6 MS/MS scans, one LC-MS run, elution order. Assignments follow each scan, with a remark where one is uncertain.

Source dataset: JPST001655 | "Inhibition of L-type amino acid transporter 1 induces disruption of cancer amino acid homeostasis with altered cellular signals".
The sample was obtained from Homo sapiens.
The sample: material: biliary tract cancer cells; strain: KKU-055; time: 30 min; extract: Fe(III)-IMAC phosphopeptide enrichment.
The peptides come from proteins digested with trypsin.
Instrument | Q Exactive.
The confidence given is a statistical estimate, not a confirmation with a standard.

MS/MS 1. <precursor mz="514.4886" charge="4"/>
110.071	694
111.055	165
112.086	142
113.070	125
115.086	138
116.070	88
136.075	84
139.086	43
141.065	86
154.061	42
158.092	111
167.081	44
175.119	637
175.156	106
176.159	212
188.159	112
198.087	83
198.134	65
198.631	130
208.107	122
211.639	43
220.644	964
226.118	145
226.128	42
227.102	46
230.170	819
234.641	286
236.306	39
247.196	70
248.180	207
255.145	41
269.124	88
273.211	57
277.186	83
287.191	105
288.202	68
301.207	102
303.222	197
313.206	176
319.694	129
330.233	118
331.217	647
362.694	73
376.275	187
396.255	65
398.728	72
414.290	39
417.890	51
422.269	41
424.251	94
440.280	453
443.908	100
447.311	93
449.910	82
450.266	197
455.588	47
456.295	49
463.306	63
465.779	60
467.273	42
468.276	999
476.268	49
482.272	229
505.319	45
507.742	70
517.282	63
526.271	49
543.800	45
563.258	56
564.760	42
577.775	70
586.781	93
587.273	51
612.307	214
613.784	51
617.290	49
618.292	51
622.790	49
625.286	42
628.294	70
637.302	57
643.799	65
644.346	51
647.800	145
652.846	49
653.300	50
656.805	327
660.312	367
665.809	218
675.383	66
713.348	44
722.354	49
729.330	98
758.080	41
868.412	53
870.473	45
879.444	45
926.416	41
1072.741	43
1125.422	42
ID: [TMT6plex]-THLGTGM[Oxidation]ERS[Phospho]PGAMER, very likely
Modified residues: a TMT 6/10/11-plex tag on the N-terminus, oxidation on M7 and phosphorylation on S10
Species: Homo sapiens
Fragment matches: 110.071 [imm. H], 112.086 [imm. R-NH3], 158.092 [y1-NH3], 175.119 [y1], 226.118 [int. PGA], 230.170 [intact tag], 234.641 [b2++], 303.222 [a1], 319.694 [b4++], 331.217 [b1], 398.728 [b6++], 440.280 [a2], 450.266 [b2-H2O], 468.276 [b2], 507.742 [y9-H3PO4++], 563.258 [y5], 660.312 [y6], 729.330 [y7-H3PO4]

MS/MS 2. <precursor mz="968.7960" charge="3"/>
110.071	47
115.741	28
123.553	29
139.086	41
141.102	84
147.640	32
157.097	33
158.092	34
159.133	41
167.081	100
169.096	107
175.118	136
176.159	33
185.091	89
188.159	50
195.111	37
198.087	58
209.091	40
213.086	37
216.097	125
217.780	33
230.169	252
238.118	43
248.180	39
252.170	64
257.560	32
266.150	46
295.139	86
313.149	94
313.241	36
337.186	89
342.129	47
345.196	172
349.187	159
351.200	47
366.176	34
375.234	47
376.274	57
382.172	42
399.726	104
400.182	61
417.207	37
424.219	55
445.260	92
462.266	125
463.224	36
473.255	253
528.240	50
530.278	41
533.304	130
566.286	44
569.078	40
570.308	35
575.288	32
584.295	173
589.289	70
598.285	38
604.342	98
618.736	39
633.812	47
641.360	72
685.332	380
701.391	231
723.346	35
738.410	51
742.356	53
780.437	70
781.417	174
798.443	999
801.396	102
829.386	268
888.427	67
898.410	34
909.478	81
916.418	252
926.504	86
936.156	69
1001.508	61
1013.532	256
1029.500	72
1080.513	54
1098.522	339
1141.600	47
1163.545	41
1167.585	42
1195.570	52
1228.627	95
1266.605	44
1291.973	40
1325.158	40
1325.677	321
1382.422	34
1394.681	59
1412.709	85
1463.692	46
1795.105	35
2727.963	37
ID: [TMT6plex]-DQPDGSSLS[Phospho]PAQSPSQSQPPAASSLR, very likely
Modified residues: a TMT 6/10/11-plex tag on the N-terminus and phosphorylation on S9
Species: Homo sapiens
Fragment matches: 141.102 [int. PA-CO], 157.097 [int. SP-CO], 158.092 [y1-NH3], 167.081 [int. SP-H2O], 169.096 [int. PA], 175.118 [y1], 185.091 [int. SP], 195.111 [int. PP], 198.087 [int. QS-H2O], 213.086 [int. PD], 216.097 [int. QS], 230.169 [intact tag], 266.150 [int. PPA], 295.139 [int. QSP-H2O], 313.149 [int. QSP], 337.186 [int. PPAA], 345.196 [b1], 351.200 [y7++], 375.234 [y3], 399.726 [y8++], 400.182 [int. QSPS], 424.219 [int. PPAAS], 445.260 [a2], 462.266 [y4], 473.255 [b2], 528.240 [int. PSQSQ], 533.304 [y5], 570.308 [b3], 604.342 [y6], 685.332 [b4], 701.391 [y7], 742.356 [b5], 780.437 [y8-H2O], 781.417 [y8-NH3], 798.443 [y8], 801.396 [a6], 829.386 [b6], 888.427 [a7], 898.410 [b7-H2O], 909.478 [y9-NH3], 916.418 [b7], 926.504 [y9], 1001.508 [a8], 1013.532 [y10], 1029.500 [b8], 1098.522 [b9-H3PO4], 1141.600 [y11], 1195.570 [b10-H3PO4], 1228.627 [y12], 1266.605 [b11-H3PO4], 1325.677 [y13], 1394.681 [b12-H3PO4], 1412.709 [y14]

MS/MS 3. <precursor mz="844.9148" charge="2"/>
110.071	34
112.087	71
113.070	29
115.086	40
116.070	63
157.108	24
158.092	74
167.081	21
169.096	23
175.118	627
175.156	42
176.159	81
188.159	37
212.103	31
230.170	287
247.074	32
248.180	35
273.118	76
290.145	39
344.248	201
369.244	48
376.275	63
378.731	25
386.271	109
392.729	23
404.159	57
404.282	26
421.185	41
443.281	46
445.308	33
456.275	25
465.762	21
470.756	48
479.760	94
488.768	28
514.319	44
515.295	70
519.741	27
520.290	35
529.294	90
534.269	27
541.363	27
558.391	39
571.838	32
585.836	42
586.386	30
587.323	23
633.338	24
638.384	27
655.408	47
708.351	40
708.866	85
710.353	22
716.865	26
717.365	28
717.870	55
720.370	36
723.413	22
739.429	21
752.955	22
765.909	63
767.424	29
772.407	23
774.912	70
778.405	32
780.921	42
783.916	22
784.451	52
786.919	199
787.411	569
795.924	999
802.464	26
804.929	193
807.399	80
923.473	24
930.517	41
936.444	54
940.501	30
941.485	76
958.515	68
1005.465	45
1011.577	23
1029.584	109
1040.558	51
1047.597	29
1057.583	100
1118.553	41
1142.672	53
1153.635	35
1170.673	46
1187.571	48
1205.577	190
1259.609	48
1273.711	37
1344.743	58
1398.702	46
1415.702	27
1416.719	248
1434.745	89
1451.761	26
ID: [TMT6plex]-RSLS[Phospho]ESSVIMDR, near certain
Modified residues: a TMT 6/10/11-plex tag on the N-terminus and phosphorylation on S4
Species: Homo sapiens
Fragment matches: 112.087 [imm. R-NH3], 157.108 [y1-H2O], 158.092 [y1-NH3], 175.118 [y1], 230.170 [intact tag], 247.074 [int. MD], 273.118 [y2-NH3], 290.145 [y2], 386.271 [b1], 404.159 [y3-NH3], 421.185 [y3], 445.308 [a2], 456.275 [b2-NH3], 479.760 [b7-H3PO4++], 519.741 [b7-H2O++], 529.294 [b8-H3PO4++], 534.269 [y4], 558.391 [a3], 585.836 [b9-H3PO4++], 586.386 [b3], 633.338 [y5], 655.408 [b4-H3PO4], 708.866 [b11-H3PO4++], 720.370 [y6], 784.451 [b5-H3PO4], 795.924 [p-H3PO4++], 807.399 [y7], 936.444 [y8], 958.515 [b7-H3PO4], 1005.465 [y9-H3PO4], 1057.583 [b8-H3PO4], 1118.553 [y10-H3PO4], 1170.673 [b9-H3PO4], 1205.577 [y11-H3PO4], 1416.719 [b11-H3PO4]

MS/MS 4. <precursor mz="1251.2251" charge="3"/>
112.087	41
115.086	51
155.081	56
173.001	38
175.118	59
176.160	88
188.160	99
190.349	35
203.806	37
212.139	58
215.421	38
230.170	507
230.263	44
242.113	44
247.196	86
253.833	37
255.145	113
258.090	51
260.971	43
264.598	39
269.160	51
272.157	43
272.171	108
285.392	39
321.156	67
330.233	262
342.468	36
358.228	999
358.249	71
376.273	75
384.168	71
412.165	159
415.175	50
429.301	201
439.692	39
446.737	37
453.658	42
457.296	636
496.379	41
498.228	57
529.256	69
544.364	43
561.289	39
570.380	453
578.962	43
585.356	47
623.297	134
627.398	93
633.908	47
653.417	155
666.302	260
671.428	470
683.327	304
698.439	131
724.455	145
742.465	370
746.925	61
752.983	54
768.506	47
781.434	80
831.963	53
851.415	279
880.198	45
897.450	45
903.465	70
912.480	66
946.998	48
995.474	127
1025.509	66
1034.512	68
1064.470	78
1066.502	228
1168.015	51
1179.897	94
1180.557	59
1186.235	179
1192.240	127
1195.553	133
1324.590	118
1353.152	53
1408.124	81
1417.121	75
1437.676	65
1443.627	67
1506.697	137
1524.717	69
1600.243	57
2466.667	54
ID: [TMT6plex]-QVLTAPGS[Phospho]AGQPRSEDEDS[Phospho]LEEAGSPAPGPC[Carbamidomethyl]PR, likely; alternatively [TMT6plex]-QVLTAPGSAGQPRS[Phospho]EDEDS[Phospho]LEEAGSPAPGPC[Carbamidomethyl]PR, long shot
The doubt is over which residue is modified.
Species: Homo sapiens
Fragment matches, assuming the first: 112.087 [imm. R-NH3], 155.081 [int. PG], 175.118 [y1], 230.170 [intact tag], 242.113 [int. GSP], 255.145 [y2-NH3], 258.090 [int. PC[Carbamidomethyl]], 272.171 [y2], 330.233 [a1], 358.228 [b1], 412.165 [int. PGPC[Carbamidomethyl]], 415.175 [y3-NH3], 429.301 [a2], 457.296 [b2], 529.256 [y4], 570.380 [b3], 653.417 [b4-H2O], 666.302 [y6-NH3], 671.428 [b4], 683.327 [y6], 724.455 [b5-H2O], 742.465 [b5], 781.434 [b14-H3PO4++], 851.415 [y8], 903.465 [b16-H3PO4++], 995.474 [y10], 1025.509 [b18-H3PO4++], 1066.502 [y11], 1168.015 [y22-H3PO4++], 1195.553 [y12], 1324.590 [y13], 1437.676 [y14], 1506.697 [y15-H3PO4]

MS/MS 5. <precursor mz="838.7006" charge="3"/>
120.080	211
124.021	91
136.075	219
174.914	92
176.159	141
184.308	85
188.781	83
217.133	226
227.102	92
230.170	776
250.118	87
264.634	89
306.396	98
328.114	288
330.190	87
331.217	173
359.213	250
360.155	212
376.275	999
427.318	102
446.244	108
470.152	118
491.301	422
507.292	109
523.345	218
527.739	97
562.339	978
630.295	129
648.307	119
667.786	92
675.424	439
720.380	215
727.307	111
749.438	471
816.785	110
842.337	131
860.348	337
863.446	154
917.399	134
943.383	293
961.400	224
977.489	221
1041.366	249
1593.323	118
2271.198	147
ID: [TMT6plex]-ESS[Phospho]DDDTPFDGSNYLADK[TMT6plex], toss-up; alternatively [TMT6plex]-ESSDDDT[Phospho]PFDGSNYLADK[TMT6plex], long shot
The doubt is over which residue is modified.
Species: Homo sapiens
Fragment matches, assuming the first: 120.080 [imm. F], 136.075 [imm. Y], 230.170 [intact tag], 331.217 [a1], 359.213 [b1], 360.155 [int. PFD], 376.275 [y1], 446.244 [b2], 491.301 [y2], 562.339 [y3], 630.295 [b4-H3PO4], 675.424 [y4], 860.348 [b6-H3PO4], 961.400 [b7-H3PO4], 1041.366 [b7-H2O]

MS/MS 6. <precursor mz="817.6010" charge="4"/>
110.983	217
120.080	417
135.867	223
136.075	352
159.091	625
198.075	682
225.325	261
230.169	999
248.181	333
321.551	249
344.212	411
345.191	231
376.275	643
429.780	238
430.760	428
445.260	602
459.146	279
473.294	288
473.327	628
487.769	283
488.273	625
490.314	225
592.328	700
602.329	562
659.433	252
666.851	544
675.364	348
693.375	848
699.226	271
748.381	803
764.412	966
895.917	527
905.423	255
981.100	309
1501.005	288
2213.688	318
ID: [TMT6plex]-NTFTAWS[Phospho]DEES[Phospho]DYEIDDRDVNK[TMT6plex], very likely
Modified residues: a TMT 6/10/11-plex tag on the N-terminus, phosphorylation on S7, phosphorylation on S11 and a TMT 6/10/11-plex tag on K22
Species: Homo sapiens
Fragment matches: 120.080 [imm. F], 136.075 [imm. Y], 159.091 [imm. W], 230.169 [intact tag], 344.212 [b1], 376.275 [y1], 430.760 [y5++], 445.260 [b2], 473.294 [y2-NH3], 488.273 [y6++], 490.314 [y2], 592.328 [b3], 602.329 [y8++], 666.851 [y9++], 675.364 [b4-H2O], 693.375 [b4], 748.381 [y10++], 764.412 [b5]